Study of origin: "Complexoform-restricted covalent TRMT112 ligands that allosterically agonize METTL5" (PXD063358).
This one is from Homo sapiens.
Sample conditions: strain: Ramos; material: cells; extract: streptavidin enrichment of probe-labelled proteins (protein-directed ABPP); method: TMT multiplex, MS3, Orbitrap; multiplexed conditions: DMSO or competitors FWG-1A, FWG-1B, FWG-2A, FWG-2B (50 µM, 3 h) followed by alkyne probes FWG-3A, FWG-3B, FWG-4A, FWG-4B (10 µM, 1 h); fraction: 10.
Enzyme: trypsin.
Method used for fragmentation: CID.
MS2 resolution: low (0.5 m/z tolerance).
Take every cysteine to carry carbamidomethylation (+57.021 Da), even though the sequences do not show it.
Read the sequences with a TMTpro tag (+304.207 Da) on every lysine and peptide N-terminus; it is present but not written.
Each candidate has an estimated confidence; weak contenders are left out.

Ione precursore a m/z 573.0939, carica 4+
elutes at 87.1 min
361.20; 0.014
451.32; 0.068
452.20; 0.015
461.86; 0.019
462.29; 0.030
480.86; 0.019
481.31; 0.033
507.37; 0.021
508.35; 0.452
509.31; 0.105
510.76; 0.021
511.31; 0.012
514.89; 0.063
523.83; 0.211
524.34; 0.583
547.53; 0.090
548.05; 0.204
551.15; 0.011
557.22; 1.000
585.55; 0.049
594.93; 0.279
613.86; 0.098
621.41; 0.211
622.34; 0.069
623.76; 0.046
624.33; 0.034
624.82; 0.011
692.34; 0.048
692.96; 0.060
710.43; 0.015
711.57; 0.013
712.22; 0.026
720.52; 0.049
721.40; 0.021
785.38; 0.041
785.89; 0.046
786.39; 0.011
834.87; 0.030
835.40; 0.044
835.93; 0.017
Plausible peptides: {"IFRPSDLIHGEVLGK": "99%"}
Mods: only the fixed ones
Molecular formula: C93[13C]14H175N23[15N]4O27
Matched intensity: 64%
Cleavages seen: 6 of 14
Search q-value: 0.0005
Protein: LIM domain kinase 1 (LIMK1, P53667)
Taxon: Homo sapiens
Neutral mass: 2288.346 Da
Order not shown by the fragments: I1-R3, P4-D6, L7-E11
Ions assigned:
m/z 557.22: b(12)+++
m/z 508.35: y(2)
m/z 594.93: b(13)+++
m/z 621.41: y(3)
m/z 523.83: y(12)+++
m/z 509.31: y(2) isotope
m/z 613.86: b(14)+++
m/z 547.53: b(2)-H2O
m/z 622.34: y(3) isotope
m/z 451.32: y(1)
m/z 720.52: y(4)
m/z 510.76: b(6)++
m/z 452.20: y(1) isotope